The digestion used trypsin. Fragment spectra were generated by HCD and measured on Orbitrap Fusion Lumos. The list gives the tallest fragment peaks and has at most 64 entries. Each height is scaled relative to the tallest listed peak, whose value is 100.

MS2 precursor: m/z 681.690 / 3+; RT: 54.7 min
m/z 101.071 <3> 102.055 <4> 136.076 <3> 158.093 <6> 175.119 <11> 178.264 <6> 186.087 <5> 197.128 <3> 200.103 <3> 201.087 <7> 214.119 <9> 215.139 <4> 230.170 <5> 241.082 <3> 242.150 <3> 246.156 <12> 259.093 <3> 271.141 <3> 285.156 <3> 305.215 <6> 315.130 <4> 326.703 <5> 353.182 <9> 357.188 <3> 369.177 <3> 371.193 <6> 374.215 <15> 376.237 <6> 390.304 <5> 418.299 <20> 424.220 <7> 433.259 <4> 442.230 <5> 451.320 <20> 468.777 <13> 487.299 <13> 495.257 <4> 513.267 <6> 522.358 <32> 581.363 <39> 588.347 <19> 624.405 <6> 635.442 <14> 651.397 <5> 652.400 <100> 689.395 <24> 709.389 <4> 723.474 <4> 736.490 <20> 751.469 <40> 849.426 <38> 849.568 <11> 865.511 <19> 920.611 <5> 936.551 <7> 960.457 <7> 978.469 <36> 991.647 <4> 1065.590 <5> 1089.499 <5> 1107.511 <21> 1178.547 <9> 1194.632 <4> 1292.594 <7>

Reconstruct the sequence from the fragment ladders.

The precursor appears at m/z 681.690 with charge 3+; its neutral mass is 2042.048 Da.

y-ion ladder, read starting at the C-terminus, from H2O plus a proton (19.018):
y1 175.119: +156.101 = R
y2 246.156: +71.037 = A
y3 374.215: +128.059 = Q
y4 487.299: +113.084 = L/I
y5 588.347: +101.048 = T
y6 689.395: +101.048 = T
y7 849.426: +160.031 = C(+57.02)
y8 978.469: +129.043 = E
y9 1107.511: +129.042 = E
y10 1178.547: +71.036 = A
y11 1292.594: +114.047 = N
Interval from the last y ion to the full peptide (MH+): 750.46 = residues left unassigned

b series, N-terminal residue first, counted from a proton (1.007):
b1 418.299: +417.292 = L/I with the terminal +304.21
b2 581.363: +163.064 = Y
b3 652.400: +71.037 = A
b4 751.469: +99.069 = V
b5 865.511: +114.042 = N
b6 936.551: +71.040 = A
b7 1065.590: +129.039 = E
b8 1194.632: +129.042 = E

The peptide comes out as [+304.2071]-LYAVNAEEC[+57.0215]TTLQAR, calculated mass 2042.043 Da. The masses do not tell L from I, so that choice is not read from the ladders.

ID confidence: almost certain
Matched peaks: b3 (652.400) | b4 (751.469) | b2 (581.363) | y7 (849.426) | y8 (978.469) | y6 (689.395) | y9 (1107.511) | b1 (418.299) | b5 (865.511) | y5 (588.347) | y3 (374.215) | y4 (487.299) | y2 (246.156) | y1 (175.119) | internal VN (214.119) | y10 (1178.547) | b6 (936.551) | internal AE (201.087) | y8-H2O (960.457) | y11 (1292.594) | y1-NH3 (158.093) | whole tag (305.215) | a3 (624.405) | y9-H2O (1089.499) | internal NA (186.087) | b7 (1065.590) | a1 (390.304) | internal TL (215.139) | a4 (723.474) | internal NAE (315.130) | b8 (1194.632) | E immonium (102.055) | internal EE (259.093) | internal LQ (242.150) | internal AVN (285.156) | internal QA (200.103) | y3-NH3 (357.188) | Q immonium (101.071) | internal TL-H2O (197.128) | Y immonium (136.076) | internal EE-H2O (241.082)